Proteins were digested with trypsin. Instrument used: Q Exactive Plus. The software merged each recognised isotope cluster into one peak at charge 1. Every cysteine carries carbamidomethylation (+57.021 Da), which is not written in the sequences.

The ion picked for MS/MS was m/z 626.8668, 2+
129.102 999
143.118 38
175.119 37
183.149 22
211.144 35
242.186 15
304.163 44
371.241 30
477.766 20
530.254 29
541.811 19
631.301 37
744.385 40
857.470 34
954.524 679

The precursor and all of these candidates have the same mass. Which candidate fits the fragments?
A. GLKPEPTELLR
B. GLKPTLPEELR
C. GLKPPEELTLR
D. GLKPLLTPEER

Candidate D: GLKPLLTPEER.

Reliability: 99%
Fragment annotation: a2 = 143.118, y1 = 175.119, int PL-CO = 183.149, int PL = 211.144, int LK = 242.186, y2 = 304.163, y8 2+ = 477.766, y4 = 530.254, y9 2+ = 541.811, y5 = 631.301, y6 = 744.385, y7 = 857.470, y8 = 954.524